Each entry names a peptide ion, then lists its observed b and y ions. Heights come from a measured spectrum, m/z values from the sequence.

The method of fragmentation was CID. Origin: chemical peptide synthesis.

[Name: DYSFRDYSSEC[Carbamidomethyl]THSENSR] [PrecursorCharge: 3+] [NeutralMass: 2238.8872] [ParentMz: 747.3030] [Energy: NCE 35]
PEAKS
253.122 3 "y4^2"
262.151 32 "y2"
279.098 31 "b2"
335.153 6 "b5^2"
365.167 196 "y6^2"
366.130 27 "b3"
376.194 90 "y3"
415.691 39 "y7^2"
474.198 15 "b7^2"
495.707 163 "y8^2"
505.237 159 "y4"
513.198 11 "b4"
517.714 26 "b8^2"
560.228 30 "y9^2"
561.230 34 "b9^2"
592.269 573 "y5"
603.744 85 "y10^2"
625.752 115 "b10^2"
647.260 124 "y11^2"
669.299 73 "b5"
705.767 68 "b11^2"
728.792 150 "y12^2"
729.327 999 "y6"
756.291 34 "b12^2"
784.326 133 "b6"
786.305 69 "y13^2"
824.820 148 "b13^2"
830.375 220 "y7"
864.356 74 "y14^2"
868.336 122 "b14^2"
932.858 73 "b15^2"
937.890 60 "y15^2"
947.389 85 "b7"
981.406 326 "y16^2"
989.879 57 "b16^2"
990.406 160 "y8"
1033.395 53 "b17^2"
1034.421 99 "b8"
1119.448 18 "y9"
1121.453 64 "b9"
1206.480 18 "y10"
1250.496 248 "b10"
1293.512 9 "y11"
1410.527 61 "b11"
1456.576 4 "y12"
1511.574 73 "b12"
1648.633 1 "b13"
END

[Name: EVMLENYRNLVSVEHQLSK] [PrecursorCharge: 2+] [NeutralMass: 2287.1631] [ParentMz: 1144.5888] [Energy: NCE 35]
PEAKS
347.229 35 "y3"
360.159 27 "b3"
473.243 19 "b4"
475.287 104 "y4"
513.783 16 "y9^2"
575.271 17 "b9^2"
602.285 17 "b5"
612.346 469 "y5"
627.346 15 "y11^2"
681.348 30 "b11^2"
705.397 51 "y12^2"
716.328 17 "b6"
724.864 89 "b12^2"
741.389 411 "y6"
774.398 17 "b13^2"
786.928 33 "y13^2"
840.457 106 "y7"
843.950 276 "y14^2"
879.392 39 "b7"
907.449 423 "b15^2"
908.471 138 "y15^2"
927.489 803 "y8"
965.013 136 "y16^2"
1026.558 220 "y9"
1028.020 538 "b17^2"
1035.493 137 "b8"
1139.642 5 "y10"
1149.536 30 "b9"
1253.685 70 "y11"
1262.620 268 "b10"
1361.688 999 "b11"
1409.786 88 "y12"
1448.720 225 "b12"
1547.789 644 "b13"
1572.849 56 "y13"
1676.831 862 "b14"
1686.892 64 "y14"
1813.890 211 "b15"
1815.935 148 "y15"
1929.019 14 "y16"
1941.949 46 "b16"
END

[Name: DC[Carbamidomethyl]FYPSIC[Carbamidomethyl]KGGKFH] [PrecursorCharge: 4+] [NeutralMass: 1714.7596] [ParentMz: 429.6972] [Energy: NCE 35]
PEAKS
152.076 5 "y2^2"
156.077 209 "y1"
163.425 3 "y4^3"
182.433 8 "y5^3"
216.124 13 "y3^2"
225.131 23 "y6^3"
273.145 67 "y5^2"
276.065 364 "b2"
278.474 21 "y7^3"
303.145 42 "y2"
316.169 79 "y8^3"
337.193 39 "y6^2"
345.180 35 "y9^3"
377.531 566 "y10^3"
417.208 402 "y7^2"
423.133 236 "b3"
431.240 1 "y3"
473.750 488 "y8^2"
480.908 882 "y12^3"
488.262 51 "y4"
517.266 289 "y9^2"
520.904 124 "b13^3"
545.283 182 "y5"
565.792 999 "y10^2"
586.197 144 "b4"
586.249 144 "b9^2"
614.760 18 "b10^2"
643.271 46 "b11^2"
647.324 24 "y11^2"
673.378 31 "y6"
683.249 23 "b5"
707.318 4 "b12^2"
770.281 13 "b6"
833.409 7 "y7"
883.365 1 "b7"
946.493 1 "y8"
1043.396 1 "b8"
END

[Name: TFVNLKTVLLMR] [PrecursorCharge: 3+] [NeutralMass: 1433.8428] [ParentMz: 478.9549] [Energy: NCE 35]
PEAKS
175.119 19 "y1"
210.125 2 "y3^2"
249.123 118 "b2"
266.667 22 "y4^2"
306.159 41 "y2"
316.202 8 "y5^2"
348.192 57 "b3"
352.211 23 "b6^2"
419.243 96 "y3"
430.773 31 "y7^2"
452.269 67 "b8^2"
462.235 67 "b4"
487.315 28 "y8^2"
508.811 17 "b9^2"
532.328 128 "y4"
544.336 65 "y9^2"
565.353 14 "b10^2"
575.319 41 "b5"
593.871 999 "y10^2"
631.396 87 "y5"
667.405 82 "y11^2"
703.414 17 "b6"
732.444 28 "y6"
804.461 18 "b7"
860.539 3 "y7"
903.530 15 "b8"
973.623 1 "y8"
1016.614 7 "b9"
END

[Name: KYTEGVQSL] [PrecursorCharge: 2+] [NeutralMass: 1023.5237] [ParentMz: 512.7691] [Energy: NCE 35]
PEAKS
219.134 448 "y2"
261.632 1 "b4^2"
290.142 1 "b5^2"
292.166 77 "b2"
339.676 9 "b6^2"
347.193 525 "y3"
393.213 124 "b3"
403.706 46 "b7^2"
446.261 20 "y4"
447.222 374 "b8^2"
522.256 124 "b4"
579.277 34 "b5"
632.325 113 "y6"
678.346 999 "b6"
733.373 73 "y7"
806.404 834 "b7"
893.436 278 "b8"
896.436 7 "y8"
END

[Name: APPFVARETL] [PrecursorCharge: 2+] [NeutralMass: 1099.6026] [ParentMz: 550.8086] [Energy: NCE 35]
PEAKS
169.097 102 "b2"
233.150 34 "y2"
266.150 29 "b3"
295.169 1 "y5^2"
362.192 9 "y3"
370.216 8 "b7^2"
413.218 74 "b4"
418.237 2 "y7^2"
466.764 811 "y8^2"
485.261 503 "b9^2"
512.287 180 "b5"
515.290 859 "y9^2"
518.293 93 "y4"
583.324 68 "b6"
589.330 231 "y5"
688.399 156 "y6"
739.425 47 "b7"
835.467 80 "y7"
868.468 60 "b8"
932.520 999 "y8"
969.515 42 "b9"
1029.573 3 "y9"
END

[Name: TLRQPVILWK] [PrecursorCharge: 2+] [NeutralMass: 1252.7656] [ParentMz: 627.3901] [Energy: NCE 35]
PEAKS
215.139 8 "b2"
333.192 361 "y2"
348.214 16 "b6^2"
371.240 82 "b3"
378.244 2 "y6^2"
404.756 73 "b7^2"
442.274 10 "y7^2"
446.276 239 "y3"
461.298 74 "b8^2"
499.299 107 "b4"
520.324 53 "y8^2"
554.337 163 "b9^2"
559.360 139 "y4"
576.866 43 "y9^2"
596.352 63 "b5"
658.429 10 "y5"
695.420 213 "b6"
755.481 86 "y6"
808.504 470 "b7"
883.540 33 "y7"
921.588 999 "b8"
1039.641 7 "y8"
1107.667 289 "b9"
END